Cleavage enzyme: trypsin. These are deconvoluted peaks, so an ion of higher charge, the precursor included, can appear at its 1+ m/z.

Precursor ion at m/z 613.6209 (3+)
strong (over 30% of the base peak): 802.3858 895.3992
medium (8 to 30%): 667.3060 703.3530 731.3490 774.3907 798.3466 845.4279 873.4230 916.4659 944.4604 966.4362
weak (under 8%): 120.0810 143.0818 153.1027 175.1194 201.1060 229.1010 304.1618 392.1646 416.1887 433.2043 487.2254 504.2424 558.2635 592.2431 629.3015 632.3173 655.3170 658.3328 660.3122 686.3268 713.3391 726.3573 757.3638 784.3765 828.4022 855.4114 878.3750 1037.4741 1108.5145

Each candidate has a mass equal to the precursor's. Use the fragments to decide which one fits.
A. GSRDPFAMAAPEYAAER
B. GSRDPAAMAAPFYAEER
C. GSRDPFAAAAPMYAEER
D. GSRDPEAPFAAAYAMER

GSRDPFAAAAPMYAEER, labeled C. Counting the matched b and y ions gives 6 for A, 7 for B, 16 for C and 4 for D.

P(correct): 0.99
Peak assignments: {"y1": 175.1194, "y2": 304.1618, "y3": 433.2043, "y4": 504.2424, "y5": 667.3060, "y6": 798.3466, "y7": 895.3992, "y8": 966.4362, "y9": 1037.4741, "y10": 1108.5145, "b4": 416.1887, "b6": 660.3122, "b7": 731.3490, "b8": 802.3858, "b9": 873.4230, "b10": 944.4604, "y7-NH3": 878.3750, "b7-H2O": 713.3391, "b8-H2O": 784.3765, "b9-H2O": 855.4114, "a6": 632.3173, "a7": 703.3530, "a8": 774.3907, "a9": 845.4279, "a10": 916.4659, "int AA": 143.0818, "int PM-CO": 201.1060, "int PM": 229.1010, "int PMY": 392.1646, "int PMYAE": 592.2431, "immonium F": 120.0810}